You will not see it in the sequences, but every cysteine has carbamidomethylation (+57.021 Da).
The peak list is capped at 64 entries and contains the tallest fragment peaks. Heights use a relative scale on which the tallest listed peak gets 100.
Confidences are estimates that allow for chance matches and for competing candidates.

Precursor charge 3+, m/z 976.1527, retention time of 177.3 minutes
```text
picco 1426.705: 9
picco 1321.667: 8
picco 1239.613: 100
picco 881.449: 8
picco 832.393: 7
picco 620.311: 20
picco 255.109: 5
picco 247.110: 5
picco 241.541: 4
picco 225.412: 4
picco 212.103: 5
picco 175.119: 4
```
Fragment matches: 175.119 = y1 +R, 881.449 = y8, 1239.613 = y12, 620.311 = y12^2, 832.393 = b8, 1321.667 = y13-17, 255.109 = b3-18, 212.103 = int. PGG
Sequence: NASLGEM(+15.99)ISNLAGAGVSVPGGFATTAQAYR 60% / another sequence or form 40%
Precursor neutral mass: 2925.436 Da

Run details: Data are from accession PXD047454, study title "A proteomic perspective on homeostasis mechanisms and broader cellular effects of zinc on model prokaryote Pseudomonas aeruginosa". The sample comes from Pseudomonas aeruginosa PAO1. Experimental condition: material: cells; medium: M9 minimal medium; time: 16 h (mid-log phase). The digest was prepared with trypsin. Spectra were acquired on Q Exactive.